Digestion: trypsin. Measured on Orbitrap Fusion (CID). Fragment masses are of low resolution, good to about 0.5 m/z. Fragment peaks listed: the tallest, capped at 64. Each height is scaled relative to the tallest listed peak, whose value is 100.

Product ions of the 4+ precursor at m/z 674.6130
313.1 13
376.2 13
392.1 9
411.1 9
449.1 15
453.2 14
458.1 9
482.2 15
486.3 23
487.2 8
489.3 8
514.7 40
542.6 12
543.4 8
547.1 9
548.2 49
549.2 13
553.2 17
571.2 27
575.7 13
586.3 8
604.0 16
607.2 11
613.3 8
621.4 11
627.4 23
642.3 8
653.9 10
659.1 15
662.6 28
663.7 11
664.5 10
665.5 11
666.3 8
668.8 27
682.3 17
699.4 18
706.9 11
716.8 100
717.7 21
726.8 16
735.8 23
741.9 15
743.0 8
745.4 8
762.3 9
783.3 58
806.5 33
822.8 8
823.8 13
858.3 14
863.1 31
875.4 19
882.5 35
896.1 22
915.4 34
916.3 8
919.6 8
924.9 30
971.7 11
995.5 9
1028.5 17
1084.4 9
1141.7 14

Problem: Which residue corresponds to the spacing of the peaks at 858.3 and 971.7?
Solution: The gap amounts to 113.4; the matching residue is leucine or isoleucine (L/I) at residue mass 113.1.

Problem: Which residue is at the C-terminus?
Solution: Lysine, symbol K.

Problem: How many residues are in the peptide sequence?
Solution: Length: 17 residues.

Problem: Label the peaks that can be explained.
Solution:
mz,ion
376.2,y1 +K[TMT6plex]
548.2,y3 +GD
604.0,y6 2+ +DWK[TMT6plex]
741.9,y8 2+ +M[Oxidation]E
806.5,y9 2+ +E
863.1,y10 2+ +I
919.6,y11 2+ +L
613.3,y11 3+
858.3,b6
971.7,b7 +L
896.1,b13 2+
745.4,b5 or b11 2+
549.2,y3 13C

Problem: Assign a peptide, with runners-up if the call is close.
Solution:
  [TMT6plex]-MGPTELLIEM[Oxidation]EDWK[TMT6plex]GDK[TMT6plex] (very high)

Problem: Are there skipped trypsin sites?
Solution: The enzyme failed to cut after K14, giving a count of 1.

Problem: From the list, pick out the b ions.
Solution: b6, b7 and b13.

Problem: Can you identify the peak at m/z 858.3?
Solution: What appears at m/z 858.3 is b6, namely the first 6 residues (MGPTEL), charge 1+.

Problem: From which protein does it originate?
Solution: Fibrinogen beta chain (FGB, P02675), residues 335 to 351.